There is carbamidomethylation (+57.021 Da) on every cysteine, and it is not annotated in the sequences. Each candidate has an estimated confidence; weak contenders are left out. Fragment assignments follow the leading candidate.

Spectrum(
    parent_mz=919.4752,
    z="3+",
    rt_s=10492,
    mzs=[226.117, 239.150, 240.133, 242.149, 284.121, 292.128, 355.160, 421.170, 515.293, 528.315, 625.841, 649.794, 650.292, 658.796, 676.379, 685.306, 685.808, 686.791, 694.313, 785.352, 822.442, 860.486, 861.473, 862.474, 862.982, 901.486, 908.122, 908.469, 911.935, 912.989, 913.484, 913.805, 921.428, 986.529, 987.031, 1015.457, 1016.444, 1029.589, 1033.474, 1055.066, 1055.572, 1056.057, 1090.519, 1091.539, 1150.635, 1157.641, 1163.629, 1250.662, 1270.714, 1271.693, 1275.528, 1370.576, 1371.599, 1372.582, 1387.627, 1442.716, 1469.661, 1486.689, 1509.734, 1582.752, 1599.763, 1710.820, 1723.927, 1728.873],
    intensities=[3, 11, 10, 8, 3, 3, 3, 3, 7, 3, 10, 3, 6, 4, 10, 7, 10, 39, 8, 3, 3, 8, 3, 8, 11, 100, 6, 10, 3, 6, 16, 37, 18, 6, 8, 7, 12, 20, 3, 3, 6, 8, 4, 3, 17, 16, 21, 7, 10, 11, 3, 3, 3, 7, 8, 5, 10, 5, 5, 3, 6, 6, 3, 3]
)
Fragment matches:
226.117  int PQ
242.149  int LQ
284.121  int PAD
292.128  b2
355.160  int PADA
421.170  b3
515.293  y8^2+
649.794  b11-18^2+
650.292  b11-17^2+
658.796  b11^2+
676.379  y5
685.306  b12-18^2+
685.808  b12-17^2+
694.313  b12^2+
785.352  b6
862.474  y15^2+
862.982  y15^2+ isotope
901.486  y7
912.989  y16^2+
913.484  prec-18^3+
913.805  prec-17^3+
986.529  y17^2+
987.031  y17^2+ isotope
1015.457  b8-18
1016.444  b8-17
1029.589  y8
1033.474  b8
1055.066  y18^2+
1055.572  y18^2+ isotope
1157.641  y9
1270.714  y10
1370.576  b12-17
1387.627  b12
1469.661  b13-17
1486.689  b13
1582.752  b14-17
1599.763  b14
1710.820  b15-17
1723.927  y15
Putative peptide: QYELNHFTPADAVLQKPQPQLYR, secure
Molecular formula: C126H190N34O36; Backbone bonds with an ion: 13 of 22; Protein match: Exosome complex component 10 (EXOSC10, Q01780); Residues: 259-281; Protein's organism: Homo sapiens

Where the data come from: Organism: Homo sapiens. Conditions of this sample: strain: K562; treatment: none (nuclear proteome); extract: nuclear extract, FASP digest; method: label-free, SAX fractionation; fraction: SAX pH 8. Spectra were acquired by HCD fragmentation.